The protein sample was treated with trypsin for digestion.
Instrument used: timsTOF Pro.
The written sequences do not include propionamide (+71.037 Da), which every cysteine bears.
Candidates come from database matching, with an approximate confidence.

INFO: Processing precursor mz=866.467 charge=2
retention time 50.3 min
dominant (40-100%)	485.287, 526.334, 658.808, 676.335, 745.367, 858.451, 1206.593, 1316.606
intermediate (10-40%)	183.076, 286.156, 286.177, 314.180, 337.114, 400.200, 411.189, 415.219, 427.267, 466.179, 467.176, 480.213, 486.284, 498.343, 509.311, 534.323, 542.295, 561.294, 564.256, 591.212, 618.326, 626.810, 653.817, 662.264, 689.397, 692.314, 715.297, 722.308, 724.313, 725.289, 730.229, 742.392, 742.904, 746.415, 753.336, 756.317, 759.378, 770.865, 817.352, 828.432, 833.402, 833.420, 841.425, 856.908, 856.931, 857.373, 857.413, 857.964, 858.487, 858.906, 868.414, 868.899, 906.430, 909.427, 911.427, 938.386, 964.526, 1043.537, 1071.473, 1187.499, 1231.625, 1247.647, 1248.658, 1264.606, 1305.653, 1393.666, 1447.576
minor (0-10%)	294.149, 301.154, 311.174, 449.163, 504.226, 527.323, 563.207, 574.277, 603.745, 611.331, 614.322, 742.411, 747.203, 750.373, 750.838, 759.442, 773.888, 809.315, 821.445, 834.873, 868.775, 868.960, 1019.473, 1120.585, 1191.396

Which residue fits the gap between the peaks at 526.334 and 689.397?
Gap 163.063: tyrosine (Y), residue mass 163.063.

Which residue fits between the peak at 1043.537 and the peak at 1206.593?
The gap comes to 163.056. The residue that fits is tyrosine (Y), residue mass 163.063.

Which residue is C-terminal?
R, arginine.

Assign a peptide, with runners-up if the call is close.
- KGQLVYGQLMEPVNR 99%

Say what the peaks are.
526.334 -> b5; 485.287 -> y4; 1206.593 -> y10; 745.367 -> y6; 858.451 -> y7; 1043.537 -> y9; 314.180 -> b3; 689.397 -> b6; 427.267 -> b4; 746.415 -> b7; 509.311 -> b5-NH3; 498.343 -> a5; 841.425 -> y7-NH3; 1247.647 -> b11; 1305.653 -> y11; 311.174 -> internal-PVN; 614.322 -> y5